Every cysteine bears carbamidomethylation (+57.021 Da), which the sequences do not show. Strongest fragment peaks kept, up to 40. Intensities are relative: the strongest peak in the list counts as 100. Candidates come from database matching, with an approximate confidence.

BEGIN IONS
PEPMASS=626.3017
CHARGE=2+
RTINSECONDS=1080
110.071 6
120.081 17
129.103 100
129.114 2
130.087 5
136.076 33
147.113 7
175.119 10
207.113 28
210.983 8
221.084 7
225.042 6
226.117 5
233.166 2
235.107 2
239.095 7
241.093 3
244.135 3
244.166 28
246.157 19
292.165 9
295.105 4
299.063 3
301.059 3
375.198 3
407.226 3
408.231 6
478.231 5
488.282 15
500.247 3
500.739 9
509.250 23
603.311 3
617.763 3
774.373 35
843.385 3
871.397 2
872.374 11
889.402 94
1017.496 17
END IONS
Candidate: AYKDGNDIEAR
Confidence: very high, 99%
Not ruled out: -
Elemental formula: C52H82N16O20; Monoisotopic mass: 1250.5891 Da; Mass error: -0.2 ppm; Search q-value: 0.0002; Species: Clostridioides difficile; Neutral mass: 1250.589 Da; Order taken from the database: A1-Y2, G5-N6
Interpreted peaks:
129.114 imm(R)
136.076 imm(Y)
175.119 y1
207.113 a2
235.107 b2
246.157 y2
292.165 YK internal
375.198 y3
478.231 b4
488.282 y4
500.247 y9-H2O++
500.739 y9-NH3++
509.250 y9++
603.311 y5
774.373 y7
871.397 y8-H2O
872.374 y8-NH3
889.402 y8
1017.496 y9

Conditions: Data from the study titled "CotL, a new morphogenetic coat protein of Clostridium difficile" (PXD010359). Taxonomy: Clostridioides difficile 630. Sample details: strain: 630; material: spores; extract: total spore proteins, urea 8 M. Enzyme: trypsin. Fragment spectra were generated by HCD and measured on Q Exactive HF.